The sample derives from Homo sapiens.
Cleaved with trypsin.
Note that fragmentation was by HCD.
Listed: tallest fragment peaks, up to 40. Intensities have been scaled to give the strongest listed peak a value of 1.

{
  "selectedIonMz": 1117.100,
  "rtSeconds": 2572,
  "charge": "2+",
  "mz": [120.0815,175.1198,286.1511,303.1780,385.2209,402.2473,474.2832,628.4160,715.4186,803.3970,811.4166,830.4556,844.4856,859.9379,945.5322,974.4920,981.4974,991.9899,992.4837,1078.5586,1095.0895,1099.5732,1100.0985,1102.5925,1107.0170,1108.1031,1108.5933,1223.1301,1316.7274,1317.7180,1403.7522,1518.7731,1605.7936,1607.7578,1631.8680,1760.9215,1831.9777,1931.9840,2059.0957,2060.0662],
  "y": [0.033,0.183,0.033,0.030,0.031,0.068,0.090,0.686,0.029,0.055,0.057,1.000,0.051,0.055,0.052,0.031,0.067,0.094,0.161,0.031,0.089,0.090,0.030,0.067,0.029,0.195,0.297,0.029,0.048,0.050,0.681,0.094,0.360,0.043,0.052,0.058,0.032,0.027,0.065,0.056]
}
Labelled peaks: y(1) +R (175.1198); y(2) +Q (303.1780); y(3) +V (402.2473); y(5) +LI (628.4160); y(7) +TD (844.4856); y(8) +T (945.5322); y(12) (1316.7274); y(13) +S (1403.7522); y(14) +D (1518.7731); y(15) +I (1631.8680); b(4) (474.2832); b(6) +QI (715.4186); b(7) +D (830.4556); b(9) +SG (974.4920); b(15) (1605.7936); b(15)²⁺ (803.3970); b(16)²⁺ +L (859.9379); b(17) +I (1831.9777); b(19) +VQ (2059.0957); y(2)-NH3 (286.1511); y(3)-NH3 (385.2209); prec-H2O²⁺ (1108.1031); prec-NH3²⁺ (1108.5933); immonium F (120.0815)
Sequence: GIFRQIDSGSNLTTDLIVQR [very high, 99%]
Modifications: none | Formula: C96H161N29O32 | Matched intensity: 81% | Protein match: Ethanolamine-phosphate cytidylyltransferase (PCYT2, Q99447) | Residues: 329-348 | Protein's organism: Homo sapiens | Observed mass: 2232.185 Da